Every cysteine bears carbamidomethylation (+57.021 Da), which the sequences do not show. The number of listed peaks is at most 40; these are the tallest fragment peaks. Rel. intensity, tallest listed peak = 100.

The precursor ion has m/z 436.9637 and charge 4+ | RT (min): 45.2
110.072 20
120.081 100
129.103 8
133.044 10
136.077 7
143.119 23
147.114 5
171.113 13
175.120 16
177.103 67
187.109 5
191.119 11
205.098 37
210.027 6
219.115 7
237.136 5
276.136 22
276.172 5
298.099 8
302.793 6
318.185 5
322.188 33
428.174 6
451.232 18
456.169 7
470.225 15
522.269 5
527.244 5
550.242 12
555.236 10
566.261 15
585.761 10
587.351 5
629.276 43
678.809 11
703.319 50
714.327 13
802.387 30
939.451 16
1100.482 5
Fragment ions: 175.12 is y1 +R, 322.19 is y2 +F, 451.23 is y3 +E, 566.26 is y4 +D, 703.32 is y5 +H, 802.39 is y6 +V, 939.45 is y7 +H, 470.23 is y7++, 550.24 is y8++ +C, 585.76 is y9++ +A, 629.28 is y10++ +S, 678.81 is y11++ +V, 714.33 is y12++ +A, 171.11 is b2 +IG, 318.19 is b3 +F, 143.12 is a2, 177.10 is internal GF-CO, 187.11 is internal VS, 191.12 is internal FA-CO, 205.10 is internal GF, 219.12 is internal FA, 237.14 is internal HV, 276.14 is internal GFA, 298.10 is internal CH, 456.17 is internal SACH, 110.07 is immonium H, 120.08 is immonium F, 133.04 is immonium C(cam)
Peptide call: IGFAVSACHVHDEFR
Estimated confidence: very high
Formula: C77H113N23O22S
Mass error: +6.0 ppm
Matched intensity: 89%
Bonds covered: 13 of 14
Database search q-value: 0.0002
Observed mass: 1743.826 Da

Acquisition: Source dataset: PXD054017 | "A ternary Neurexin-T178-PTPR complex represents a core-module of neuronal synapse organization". Organisms in this study: Mus musculus and Rattus norvegicus. Proteins were proteolysed with trypsin. Fragmentation by HCD.